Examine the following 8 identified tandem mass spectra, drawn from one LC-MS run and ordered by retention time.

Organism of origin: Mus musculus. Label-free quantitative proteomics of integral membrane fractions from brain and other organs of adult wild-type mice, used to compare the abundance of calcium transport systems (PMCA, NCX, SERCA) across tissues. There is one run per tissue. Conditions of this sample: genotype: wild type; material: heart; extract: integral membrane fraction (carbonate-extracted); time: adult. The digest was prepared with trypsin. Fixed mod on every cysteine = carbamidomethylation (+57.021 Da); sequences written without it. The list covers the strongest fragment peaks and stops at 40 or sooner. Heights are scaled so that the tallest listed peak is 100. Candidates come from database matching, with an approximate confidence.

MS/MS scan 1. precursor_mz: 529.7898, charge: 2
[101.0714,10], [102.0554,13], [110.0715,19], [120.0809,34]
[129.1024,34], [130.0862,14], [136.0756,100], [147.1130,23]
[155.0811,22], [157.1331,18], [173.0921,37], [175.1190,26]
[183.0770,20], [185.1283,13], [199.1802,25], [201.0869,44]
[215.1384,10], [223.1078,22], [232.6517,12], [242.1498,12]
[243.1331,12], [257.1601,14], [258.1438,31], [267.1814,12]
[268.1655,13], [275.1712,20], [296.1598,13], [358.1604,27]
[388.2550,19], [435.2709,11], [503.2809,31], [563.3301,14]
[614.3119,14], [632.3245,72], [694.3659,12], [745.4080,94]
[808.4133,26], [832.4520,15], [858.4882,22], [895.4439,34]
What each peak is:
m/z 147.1130: y1+
m/z 275.1712: y2+
m/z 388.2550: y3+
m/z 503.2809: y4+
m/z 632.3245: y5+
m/z 745.4080: y6+
m/z 858.4882: y7+
m/z 201.0869: b2+
m/z 129.1024: y1-H2O+
m/z 130.0862: y1-NH3+
m/z 257.1601: y2-H2O+
m/z 258.1438: y2-NH3+
m/z 614.3119: y5-H2O+
m/z 183.0770: b2-H2O+
m/z 296.1598: b3-H2O+
m/z 895.4439: b8-NH3+
m/z 102.0554: a1+
m/z 173.0921: a2+
m/z 157.1331: internal AI-CO
m/z 185.1283: internal AI
m/z 215.1384: internal LE-CO
m/z 242.1498: internal LQ
m/z 243.1331: internal LE
m/z 358.1604: internal LED
m/z 101.0714: Imm-Q
Suggested sequence: EAILEDLQK
Match confidence: very strong, 99%
Next best: none close
Modified residues: none | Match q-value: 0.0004

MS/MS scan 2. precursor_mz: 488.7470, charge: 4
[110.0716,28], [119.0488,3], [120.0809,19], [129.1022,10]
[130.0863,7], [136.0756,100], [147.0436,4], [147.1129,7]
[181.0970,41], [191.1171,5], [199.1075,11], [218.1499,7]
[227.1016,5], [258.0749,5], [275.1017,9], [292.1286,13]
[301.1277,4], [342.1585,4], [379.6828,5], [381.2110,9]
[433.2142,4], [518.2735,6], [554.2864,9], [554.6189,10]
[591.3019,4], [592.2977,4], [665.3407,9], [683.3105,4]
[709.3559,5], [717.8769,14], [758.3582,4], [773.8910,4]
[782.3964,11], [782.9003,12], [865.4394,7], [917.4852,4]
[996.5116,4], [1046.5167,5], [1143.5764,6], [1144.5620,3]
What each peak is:
m/z 147.1129: y1+
m/z 218.1499: y2+
m/z 381.2110: y3+
m/z 518.2735: y4+
m/z 665.3407: y5+
m/z 717.8769: y13++
m/z 782.3964: y14++
m/z 554.2864: y15+++
m/z 292.1286: b2+
m/z 129.1022: y1-H2O+
m/z 130.0863: y1-NH3+
m/z 773.8910: y14-NH3++
m/z 275.1017: b2-NH3+
m/z 199.1075: internal PE-CO
m/z 227.1016: internal PE
m/z 301.1277: internal HY
m/z 110.0716: Imm-H
m/z 120.0809: Imm-F
m/z 136.0756: Imm-Y
m/z 554.6189: y15+++ isotope
m/z 782.9003: y14++ isotope
Suggested sequence: YQPEGGRDAISIFHYAK
Match confidence: very strong, 99%
Next best: none close
Modified residues: none | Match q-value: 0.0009

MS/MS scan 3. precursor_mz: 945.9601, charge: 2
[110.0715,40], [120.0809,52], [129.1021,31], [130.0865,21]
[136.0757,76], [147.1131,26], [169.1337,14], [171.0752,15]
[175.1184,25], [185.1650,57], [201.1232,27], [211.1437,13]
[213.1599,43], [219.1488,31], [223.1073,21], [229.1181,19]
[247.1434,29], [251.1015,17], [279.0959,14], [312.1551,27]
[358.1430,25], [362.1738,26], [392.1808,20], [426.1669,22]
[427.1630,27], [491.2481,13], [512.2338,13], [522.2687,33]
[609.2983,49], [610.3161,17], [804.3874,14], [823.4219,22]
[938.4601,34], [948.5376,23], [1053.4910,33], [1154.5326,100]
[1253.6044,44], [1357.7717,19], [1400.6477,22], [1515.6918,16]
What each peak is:
m/z 175.1184: y1+
m/z 522.2687: y4+
m/z 609.2983: y5+
m/z 823.4219: y7+
m/z 938.4601: y8+
m/z 1053.4910: y9+
m/z 1154.5326: y10+
m/z 1253.6044: y11+
m/z 1400.6477: y12+
m/z 1515.6918: y13+
m/z 213.1599: b2+
m/z 491.2481: b4+
m/z 185.1650: a2+
m/z 201.1232: internal VT
m/z 219.1488: internal FV-CO
m/z 223.1073: internal YS-CO
m/z 247.1434: internal FV
m/z 251.1015: internal YS
m/z 279.0959: internal YD
m/z 362.1738: internal DFV
m/z 392.1808: internal LYD
m/z 426.1669: internal YDF
m/z 120.0809: Imm-F
m/z 136.0757: Imm-Y
Suggested sequence: VLYDFVTDDTISPYSR
Match confidence: very strong, 99%
Next best: none close
Modified residues: none | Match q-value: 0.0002

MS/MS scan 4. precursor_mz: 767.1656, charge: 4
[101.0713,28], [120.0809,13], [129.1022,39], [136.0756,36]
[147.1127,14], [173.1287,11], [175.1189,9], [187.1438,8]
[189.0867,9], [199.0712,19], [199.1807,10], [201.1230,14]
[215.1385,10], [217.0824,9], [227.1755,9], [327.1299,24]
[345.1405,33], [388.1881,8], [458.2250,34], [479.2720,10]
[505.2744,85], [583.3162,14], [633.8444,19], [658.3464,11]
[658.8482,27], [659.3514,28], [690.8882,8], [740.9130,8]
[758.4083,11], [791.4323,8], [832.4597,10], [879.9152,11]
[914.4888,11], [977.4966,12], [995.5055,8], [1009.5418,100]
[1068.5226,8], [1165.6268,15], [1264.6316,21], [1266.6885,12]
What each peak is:
m/z 175.1189: y1+
m/z 1009.5418: y8+
m/z 505.2744: y8++
m/z 1165.6268: y10+
m/z 583.3162: y10++
m/z 1266.6885: y11+
m/z 633.8444: y11++
m/z 740.9130: y13++
m/z 791.4323: y14++
m/z 217.0824: b2+
m/z 345.1405: b3+
m/z 458.2250: b4+
m/z 199.0712: b2-H2O+
m/z 327.1299: b3-H2O+
m/z 189.0867: a2+
m/z 173.1287: internal TV-CO
m/z 187.1438: internal IT-CO
m/z 199.1807: internal LI-CO
m/z 201.1230: internal TV
m/z 215.1385: internal IT
m/z 227.1755: internal LI
m/z 101.0713: Imm-Q
Suggested sequence: DTQLITVDEKLDITTLTGVPEEHIKTR
Match confidence: strong, 90%
Next best: none close
Modified residues: none | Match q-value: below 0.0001

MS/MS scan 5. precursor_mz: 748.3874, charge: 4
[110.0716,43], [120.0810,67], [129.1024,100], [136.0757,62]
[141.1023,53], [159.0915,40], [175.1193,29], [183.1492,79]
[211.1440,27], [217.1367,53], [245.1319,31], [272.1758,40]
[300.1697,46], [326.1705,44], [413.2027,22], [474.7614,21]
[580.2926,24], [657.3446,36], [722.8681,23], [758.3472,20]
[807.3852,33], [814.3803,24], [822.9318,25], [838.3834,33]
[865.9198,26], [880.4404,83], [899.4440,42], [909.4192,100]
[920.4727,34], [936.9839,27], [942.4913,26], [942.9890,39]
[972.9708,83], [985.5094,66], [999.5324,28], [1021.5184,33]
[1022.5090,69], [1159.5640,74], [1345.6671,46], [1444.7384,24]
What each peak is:
m/z 175.1193: y1+
m/z 838.3834: y6+
m/z 909.4192: y7+
m/z 1022.5090: y8+
m/z 1159.5640: y9+
m/z 580.2926: y9++
m/z 1345.6671: y11+
m/z 1444.7384: y12+
m/z 722.8681: y12++
m/z 822.9318: y14++
m/z 880.4404: y15++
m/z 936.9839: y16++
m/z 985.5094: y17++
m/z 657.3446: y17+++
m/z 807.3852: b7+
m/z 920.4727: b8+
m/z 1021.5184: b9+
m/z 211.1440: b2-NH3+
m/z 326.1705: internal PID
m/z 413.2027: internal PIDS
m/z 110.0716: Imm-H
m/z 136.0757: Imm-Y
m/z 159.0915: Imm-W
Suggested sequence: VKTYADELTPIDSIVSVHIAANWYER
Match confidence: very strong, 99%
Next best: none close
Modified residues: none | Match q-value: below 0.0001

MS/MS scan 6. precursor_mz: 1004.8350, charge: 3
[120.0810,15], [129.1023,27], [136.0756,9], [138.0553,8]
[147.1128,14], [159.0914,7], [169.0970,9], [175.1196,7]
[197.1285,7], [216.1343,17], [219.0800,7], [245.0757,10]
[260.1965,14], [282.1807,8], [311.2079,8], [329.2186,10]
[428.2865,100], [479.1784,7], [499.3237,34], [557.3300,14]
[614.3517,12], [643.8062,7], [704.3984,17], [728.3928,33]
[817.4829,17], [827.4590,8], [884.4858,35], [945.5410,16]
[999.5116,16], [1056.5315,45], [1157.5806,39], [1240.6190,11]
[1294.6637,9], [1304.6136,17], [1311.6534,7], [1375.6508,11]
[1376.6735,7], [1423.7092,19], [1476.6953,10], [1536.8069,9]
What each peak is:
m/z 147.1128: y1+
m/z 260.1965: y2+
m/z 499.3237: y5+
m/z 614.3517: y6+
m/z 728.3928: y7+
m/z 827.4590: y8+
m/z 884.4858: y9+
m/z 999.5116: y10+
m/z 1056.5315: y11+
m/z 1157.5806: y12+
m/z 1304.6136: y13+
m/z 1375.6508: y14+
m/z 1476.6953: y15+
m/z 216.1343: b2+
m/z 329.2186: b3+
m/z 428.2865: b4+
m/z 557.3300: b5+
m/z 704.3984: b6+
m/z 817.4829: b7+
m/z 945.5410: b8+
m/z 1294.6637: b11+
m/z 1423.7092: b12+
m/z 1536.8069: b13+
m/z 129.1023: y1-H2O+
m/z 1240.6190: y13-CH4SO+
m/z 643.8062: y13-H2O++
m/z 1311.6534: y14-CH4SO+
m/z 311.2079: b3-H2O+
m/z 169.0970: internal AP
m/z 219.0800: internal AM(+15.99)
m/z 245.0757: internal DE
m/z 282.1807: internal PAL
m/z 479.1784: internal SFDE
m/z 120.0810: Imm-F
Suggested sequence: SKIVEFLQSFDEITAM(+15.99)TGDGVNDAPALK
Match confidence: very strong, 99%
Next best: none close
Modified residues: oxidation on M16 | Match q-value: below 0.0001

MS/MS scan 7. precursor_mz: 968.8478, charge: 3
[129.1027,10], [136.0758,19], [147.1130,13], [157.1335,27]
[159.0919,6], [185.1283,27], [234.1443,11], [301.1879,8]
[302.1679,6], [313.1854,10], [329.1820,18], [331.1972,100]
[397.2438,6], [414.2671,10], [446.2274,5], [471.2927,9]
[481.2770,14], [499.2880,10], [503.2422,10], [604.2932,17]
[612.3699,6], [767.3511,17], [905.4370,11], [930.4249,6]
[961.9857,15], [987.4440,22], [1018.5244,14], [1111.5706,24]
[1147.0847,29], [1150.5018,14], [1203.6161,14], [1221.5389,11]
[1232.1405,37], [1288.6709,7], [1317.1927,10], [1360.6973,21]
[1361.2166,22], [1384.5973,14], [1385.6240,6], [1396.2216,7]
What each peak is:
m/z 147.1130: y1+
m/z 234.1443: y2+
m/z 331.1972: y3+
m/z 446.2274: y4+
m/z 503.2422: y5+
m/z 604.2932: y6+
m/z 767.3511: y7+
m/z 930.4249: y8+
m/z 987.4440: y9+
m/z 1150.5018: y10+
m/z 1221.5389: y11+
m/z 1384.5973: y12+
m/z 905.4370: y16++
m/z 961.9857: y17++
m/z 1018.5244: y18++
m/z 1111.5706: y19++
m/z 1147.0847: y20++
m/z 1203.6161: y21++
m/z 1232.1405: y22++
m/z 1288.6709: y23++
m/z 1317.1927: y24++
m/z 1360.6973: y25++
m/z 1396.2216: y26++
m/z 185.1283: b2+
m/z 329.1820: b4+
m/z 499.2880: b6+
m/z 612.3699: b7+
m/z 129.1027: y1-H2O+
m/z 313.1854: y3-H2O+
m/z 481.2770: b6-H2O+
m/z 157.1335: a2+
m/z 301.1879: a4+
m/z 471.2927: a6+
m/z 136.0758: Imm-Y
m/z 159.0919: Imm-W
Suggested sequence: IASGLGLAWIIGRVLYAYGYYTGDPSK
Match confidence: very strong, 99%
Next best: none close
Modified residues: none | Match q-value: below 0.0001

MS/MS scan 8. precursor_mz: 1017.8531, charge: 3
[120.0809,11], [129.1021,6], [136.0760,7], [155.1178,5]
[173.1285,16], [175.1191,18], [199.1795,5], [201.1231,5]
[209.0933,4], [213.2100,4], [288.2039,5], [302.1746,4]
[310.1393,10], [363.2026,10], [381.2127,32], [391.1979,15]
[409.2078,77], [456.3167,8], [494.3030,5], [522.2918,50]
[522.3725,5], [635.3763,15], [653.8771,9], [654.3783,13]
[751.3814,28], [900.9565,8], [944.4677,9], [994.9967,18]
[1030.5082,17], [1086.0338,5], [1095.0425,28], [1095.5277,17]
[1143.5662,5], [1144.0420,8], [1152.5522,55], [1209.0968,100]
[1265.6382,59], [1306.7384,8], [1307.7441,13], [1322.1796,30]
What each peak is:
m/z 175.1191: y1+
m/z 751.3814: y13++
m/z 900.9565: y16++
m/z 944.4677: y17++
m/z 994.9967: y18++
m/z 1030.5082: y19++
m/z 1095.0425: y20++
m/z 1152.5522: y21++
m/z 1209.0968: y22++
m/z 1265.6382: y23++
m/z 1322.1796: y24++
m/z 209.0933: b2+
m/z 310.1393: b3+
m/z 409.2078: b4+
m/z 522.2918: b5+
m/z 635.3763: b6+
m/z 1086.0338: y20-H2O++
m/z 1144.0420: y21-NH3++
m/z 391.1979: b4-H2O+
m/z 381.2127: a4+
m/z 173.1285: internal TV-CO
m/z 201.1231: internal TV
Suggested sequence: (-17.03)-QPTVLILDEATSALDAESERVVQEALDR
Match confidence: strong, 90%
Next best: none close
Modified residues: cyclisation to pyroglutamate on the N-terminus | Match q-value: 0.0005